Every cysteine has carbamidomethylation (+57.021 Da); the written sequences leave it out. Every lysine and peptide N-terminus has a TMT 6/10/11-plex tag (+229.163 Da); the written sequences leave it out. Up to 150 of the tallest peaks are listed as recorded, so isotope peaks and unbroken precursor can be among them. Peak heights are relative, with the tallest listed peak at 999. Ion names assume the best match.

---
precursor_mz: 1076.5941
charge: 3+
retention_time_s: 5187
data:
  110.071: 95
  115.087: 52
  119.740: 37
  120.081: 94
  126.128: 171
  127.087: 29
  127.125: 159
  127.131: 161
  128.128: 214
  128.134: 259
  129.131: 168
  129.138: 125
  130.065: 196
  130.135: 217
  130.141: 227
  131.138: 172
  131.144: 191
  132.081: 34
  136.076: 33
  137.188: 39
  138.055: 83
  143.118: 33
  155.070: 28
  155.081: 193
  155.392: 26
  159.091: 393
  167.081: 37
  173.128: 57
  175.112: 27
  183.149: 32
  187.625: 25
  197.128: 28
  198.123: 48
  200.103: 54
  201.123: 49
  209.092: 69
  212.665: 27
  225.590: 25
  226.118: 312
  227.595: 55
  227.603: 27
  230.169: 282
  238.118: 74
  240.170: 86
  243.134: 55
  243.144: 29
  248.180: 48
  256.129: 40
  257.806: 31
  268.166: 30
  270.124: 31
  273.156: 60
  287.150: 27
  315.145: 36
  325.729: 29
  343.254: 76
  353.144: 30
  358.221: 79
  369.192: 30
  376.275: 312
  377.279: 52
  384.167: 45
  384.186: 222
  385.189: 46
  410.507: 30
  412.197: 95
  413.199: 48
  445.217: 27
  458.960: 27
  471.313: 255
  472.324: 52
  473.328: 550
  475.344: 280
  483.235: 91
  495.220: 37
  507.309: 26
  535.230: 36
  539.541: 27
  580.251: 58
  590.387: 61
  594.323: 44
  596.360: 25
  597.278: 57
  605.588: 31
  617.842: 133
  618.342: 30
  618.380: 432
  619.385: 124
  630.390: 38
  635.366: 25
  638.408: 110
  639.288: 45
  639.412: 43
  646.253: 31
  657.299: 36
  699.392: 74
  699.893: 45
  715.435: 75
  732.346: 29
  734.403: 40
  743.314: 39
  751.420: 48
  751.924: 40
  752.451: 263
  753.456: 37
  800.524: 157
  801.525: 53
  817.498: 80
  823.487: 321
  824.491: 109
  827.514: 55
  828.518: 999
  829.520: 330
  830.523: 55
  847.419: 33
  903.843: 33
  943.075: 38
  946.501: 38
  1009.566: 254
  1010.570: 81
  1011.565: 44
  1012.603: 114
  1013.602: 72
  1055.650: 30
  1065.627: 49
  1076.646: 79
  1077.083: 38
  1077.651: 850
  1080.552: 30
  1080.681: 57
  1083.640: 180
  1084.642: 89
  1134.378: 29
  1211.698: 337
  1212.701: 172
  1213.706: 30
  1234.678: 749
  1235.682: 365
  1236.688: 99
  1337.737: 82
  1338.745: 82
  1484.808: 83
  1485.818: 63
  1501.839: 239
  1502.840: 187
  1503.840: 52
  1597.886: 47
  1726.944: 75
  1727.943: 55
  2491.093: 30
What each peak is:
y1	376.275
y2	475.344
y3	638.408
y4	752.451
y5	823.487
y6	1009.566
y8	1234.678
y8++	617.842
y11	1501.839
y11++	751.420
b1	343.254
b2	471.313
b3	618.380
b4	715.435
b5	828.518
b7	1012.603
b8	1083.640
b9	1211.698
b11	1484.808
b12	1597.886
b13	1726.944
b8-H2O	1065.627
a3	590.387
a5	800.524
a8	1055.650
internal PG-CO	127.087
internal PG	155.081
internal SL-CO	173.128
internal PQ-CO	198.123
internal AQ	200.103
internal SL	201.123
internal PQ	226.118
internal PSA-H2O	238.118
internal LE	243.134
internal PSA	256.129
internal PGI	268.166
internal QW-CO	287.150
internal QW	315.145
internal PSAQ	384.186
internal PQW	412.197
internal PQWA	483.235
internal WANY	535.230
internal PLPSAQ	594.323
internal PQWAN	597.278
internal PSAQWS	657.299
imm. F	120.081
imm. Y	136.076
imm. W	159.091
intact tag	230.169
tag reporter	126.128
tag reporter	127.125
tag reporter	127.131
tag reporter	128.128
tag reporter	128.134
tag reporter	129.131
tag reporter	129.138
tag reporter	130.135
tag reporter	130.141
tag reporter	131.138
tag reporter	131.144
y1 M+1	377.279
internal PSAQ M+1	385.189
internal PQW M+1	413.199
y8++ M+1	618.342
b3 M+1	619.385
y3 M+1	639.412
y11++ M+1	751.924
y4 M+1	753.456
a5 M+1	801.525
y5 M+1	824.491
b5 M+1	829.520
b5 M+2	830.523
y6 M+1	1010.570
y6 M+2	1011.565
b7 M+1	1013.602
b8 M+1	1084.642
b9 M+1	1212.701
b9 M+2	1213.706
y8 M+1	1235.682
y8 M+2	1236.688
b11 M+1	1485.818
y11 M+1	1502.840
y11 M+2	1503.840
b13 M+1	1727.943
Proposed sequence: LQFPLPSAQWSLEPGIPQWANYVK
ID confidence: 99%
Mods: only the fixed ones
Monoisotopic mass: 3226.7585 Da
Intensity explained: 74%
Backbone bonds with an ion: 18 of 23
Species: Mus musculus
Order taken from the database: P6-S7, W10-S11, P14-I16, P17-Q18

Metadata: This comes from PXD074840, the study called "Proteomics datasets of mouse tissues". The biological material was derived from Mus musculus. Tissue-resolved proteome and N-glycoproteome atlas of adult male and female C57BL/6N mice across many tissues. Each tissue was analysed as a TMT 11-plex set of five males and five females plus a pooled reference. The sample: strain: C57BL/6N; sex: male and female mixed in TMT set. Digestion protease: trypsin. Instrument used: Orbitrap Exploris 240. Fragmentation used: HCD.